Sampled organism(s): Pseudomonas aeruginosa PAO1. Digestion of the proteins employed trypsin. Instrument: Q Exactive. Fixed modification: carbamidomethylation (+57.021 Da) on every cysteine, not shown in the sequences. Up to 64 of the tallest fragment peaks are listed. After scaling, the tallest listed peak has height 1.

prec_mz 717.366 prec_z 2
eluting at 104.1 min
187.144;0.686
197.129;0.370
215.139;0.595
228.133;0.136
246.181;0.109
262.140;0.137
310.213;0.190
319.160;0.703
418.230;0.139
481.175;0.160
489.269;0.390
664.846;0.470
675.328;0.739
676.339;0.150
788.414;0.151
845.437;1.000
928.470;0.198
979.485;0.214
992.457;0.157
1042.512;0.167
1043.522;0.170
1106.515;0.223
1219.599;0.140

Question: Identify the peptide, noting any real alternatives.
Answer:
- ITLNM[Oxidation]GLGEAVGDK: 99%

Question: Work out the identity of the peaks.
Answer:
* 262.140 = y2
* 319.160 = y3
* 418.230 = y4
* 489.269 = y5
* 675.328 = y7
* 788.414 = y8
* 845.437 = y9
* 1106.515 = y11
* 1219.599 = y12
* 215.139 = b2
* 928.470 = y10-CH4SO
* 1042.512 = y11-CH4SO
* 197.129 = b2-H2O
* 310.213 = b3-H2O
* 187.144 = a2
* 228.133 = int. LN
* 1043.522 = y11-CH4SO M+1

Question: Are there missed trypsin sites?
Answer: None were missed.